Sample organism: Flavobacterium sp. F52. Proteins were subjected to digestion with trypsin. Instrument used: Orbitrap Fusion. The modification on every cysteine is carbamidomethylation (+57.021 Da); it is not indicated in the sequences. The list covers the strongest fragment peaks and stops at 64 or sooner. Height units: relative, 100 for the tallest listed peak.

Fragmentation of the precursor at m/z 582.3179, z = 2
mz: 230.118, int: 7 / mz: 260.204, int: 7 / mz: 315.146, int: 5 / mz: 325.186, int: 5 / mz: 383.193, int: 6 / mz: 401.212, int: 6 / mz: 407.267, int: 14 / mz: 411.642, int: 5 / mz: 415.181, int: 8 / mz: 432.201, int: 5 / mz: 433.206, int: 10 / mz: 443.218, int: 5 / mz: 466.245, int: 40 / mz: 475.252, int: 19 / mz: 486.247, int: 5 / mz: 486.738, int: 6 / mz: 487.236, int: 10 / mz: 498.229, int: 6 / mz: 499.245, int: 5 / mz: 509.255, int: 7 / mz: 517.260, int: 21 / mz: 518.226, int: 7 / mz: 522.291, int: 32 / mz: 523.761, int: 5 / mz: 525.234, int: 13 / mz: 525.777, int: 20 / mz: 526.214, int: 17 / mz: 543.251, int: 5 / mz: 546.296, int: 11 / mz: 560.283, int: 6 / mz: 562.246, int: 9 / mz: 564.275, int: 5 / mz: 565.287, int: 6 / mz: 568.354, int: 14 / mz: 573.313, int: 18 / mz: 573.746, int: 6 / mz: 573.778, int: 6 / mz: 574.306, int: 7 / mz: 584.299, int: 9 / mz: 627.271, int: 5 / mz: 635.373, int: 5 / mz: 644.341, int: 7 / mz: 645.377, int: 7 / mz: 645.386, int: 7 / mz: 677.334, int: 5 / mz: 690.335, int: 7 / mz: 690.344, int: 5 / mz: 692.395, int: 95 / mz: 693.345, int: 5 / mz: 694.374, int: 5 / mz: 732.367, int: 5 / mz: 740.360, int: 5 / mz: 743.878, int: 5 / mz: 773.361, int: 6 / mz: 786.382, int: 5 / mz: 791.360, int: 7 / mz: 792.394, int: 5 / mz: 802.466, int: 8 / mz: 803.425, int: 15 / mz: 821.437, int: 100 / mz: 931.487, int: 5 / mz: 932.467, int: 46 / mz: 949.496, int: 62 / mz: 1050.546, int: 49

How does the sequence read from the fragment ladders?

The precursor at m/z 582.3179 with charge 2+ has a neutral mass of 1162.621 Da.

Reading the y ions from the C-terminus, with water plus a proton (19.018) as the start:
y 407.267: +388.249 = a gap, not read here
y 522.291: +115.024 = D
y 635.373: +113.082 = L/I
y 692.395: +57.022 = G
y 821.437: +129.042 = E
y 949.496: +128.059 = Q
y 1050.546: +101.050 = T
Last y ion to whole peptide (MH+): 113.08 = L/I

What the steps support is LTQEGLD<388.249>; they leave the rest open. L is written for L/I.

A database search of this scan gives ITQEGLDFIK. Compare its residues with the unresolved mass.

388.249 Da is FIK, whose residues add up to 388.247.
Its calculated mass is 1162.623 Da, and the precursor gives 1162.621.

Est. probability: 99%
What each peak is: 325.186 [b3-H2O+], 407.267 [y3+], 415.181 [int(EGLD)], 433.206 [int(GLDF)], 466.245 [y8-H2O++], 475.252 [y8++], 517.260 [y9-NH3++], 522.291 [y4+], 525.777 [y9++], 573.313 [precursor-H2O++], 635.373 [y5+], 692.395 [y6+], 803.425 [y7-H2O+], 821.437 [y7+], 931.487 [y8-H2O+], 932.467 [y8-NH3+], 949.496 [y8+], 1050.546 [y9+]